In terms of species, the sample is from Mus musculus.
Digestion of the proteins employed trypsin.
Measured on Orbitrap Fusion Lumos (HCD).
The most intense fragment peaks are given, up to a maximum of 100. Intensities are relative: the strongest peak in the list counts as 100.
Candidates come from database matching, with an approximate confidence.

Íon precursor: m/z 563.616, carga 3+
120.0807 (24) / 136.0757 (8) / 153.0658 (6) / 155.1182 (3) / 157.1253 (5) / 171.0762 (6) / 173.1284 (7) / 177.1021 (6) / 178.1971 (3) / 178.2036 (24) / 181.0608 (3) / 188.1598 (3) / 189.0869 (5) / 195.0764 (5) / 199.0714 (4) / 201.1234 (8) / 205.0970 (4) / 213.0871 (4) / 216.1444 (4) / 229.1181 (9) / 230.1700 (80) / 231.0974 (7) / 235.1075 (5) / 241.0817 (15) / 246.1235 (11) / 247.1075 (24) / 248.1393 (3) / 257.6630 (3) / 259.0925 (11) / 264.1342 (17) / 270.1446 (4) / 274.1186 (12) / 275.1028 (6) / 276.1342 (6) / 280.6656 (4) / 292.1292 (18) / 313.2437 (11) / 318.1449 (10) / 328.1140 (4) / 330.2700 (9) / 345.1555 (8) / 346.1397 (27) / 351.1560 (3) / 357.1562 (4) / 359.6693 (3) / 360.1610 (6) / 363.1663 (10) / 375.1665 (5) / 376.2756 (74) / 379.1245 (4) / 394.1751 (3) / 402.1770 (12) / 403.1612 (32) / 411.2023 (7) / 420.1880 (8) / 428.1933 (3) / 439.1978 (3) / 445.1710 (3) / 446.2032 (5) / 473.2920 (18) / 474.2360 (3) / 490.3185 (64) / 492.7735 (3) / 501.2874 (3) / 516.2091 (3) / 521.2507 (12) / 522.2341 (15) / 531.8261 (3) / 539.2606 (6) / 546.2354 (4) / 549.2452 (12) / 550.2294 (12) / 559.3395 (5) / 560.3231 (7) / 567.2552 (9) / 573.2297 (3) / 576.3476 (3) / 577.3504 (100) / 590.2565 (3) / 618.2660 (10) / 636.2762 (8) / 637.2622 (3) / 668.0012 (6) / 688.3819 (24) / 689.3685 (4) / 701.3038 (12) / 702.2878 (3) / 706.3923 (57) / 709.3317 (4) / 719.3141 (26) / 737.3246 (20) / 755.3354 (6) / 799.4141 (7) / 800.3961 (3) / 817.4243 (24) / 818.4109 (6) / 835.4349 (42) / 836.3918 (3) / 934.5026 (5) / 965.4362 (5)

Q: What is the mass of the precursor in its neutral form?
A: 1687.826 Da, where the mass equals 3 times (m/z − 1.00728).

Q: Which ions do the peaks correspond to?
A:
577.3504: y3
230.1700: intact tag
376.2756: y1
490.3185: y2
706.3923: y4
835.4349: y5
403.1612: b4-NH3
346.1397: b3-NH3
817.4243: y5-H2O
120.0807: Imm-F
688.3819: y4-H2O
737.3246: b7-H2O
292.1292: b2
473.2920: y2-NH3
264.1342: a2
241.0817: internal EE-H2O
274.1186: b2-H2O
549.2452: b5-H2O
402.1770: b4-H2O
550.2294: b5-NH3
259.0925: internal EE
363.1663: b3
567.2552: b5
229.1181: internal VE
420.1880: b4
636.2762: b6-H2O
201.1234: internal TV
345.1555: b3-H2O
136.0757: Imm-Y
173.1284: internal TV-CO
231.0974: internal EE-CO
560.3231: y3-NH3
177.1021: internal GF-CO
171.0762: internal ST-H2O
818.4109: y5-NH3
275.1028: b2-NH3
755.3354: b7
276.1342: internal AGF
539.2606: a5
235.1075: internal YA
934.5026: y6
559.3395: y3-H2O
189.0869: internal ST
965.4362: b9-H2O
205.0970: internal GF
280.6656: y3-NH3^2
689.3685: y4-NH3
836.3918: b8-H2O
439.1978: internal YAGF
637.2622: b6-NH3

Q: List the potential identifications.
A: QYAGFSTVEESNK(tmt) - 99%

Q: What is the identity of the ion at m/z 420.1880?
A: Ion: b4. m/z: 420.1880. Corresponds to the first 4 residues (QYAG), charge 1+.

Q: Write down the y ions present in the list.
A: y1, y2, y3, y4, y5 and y6.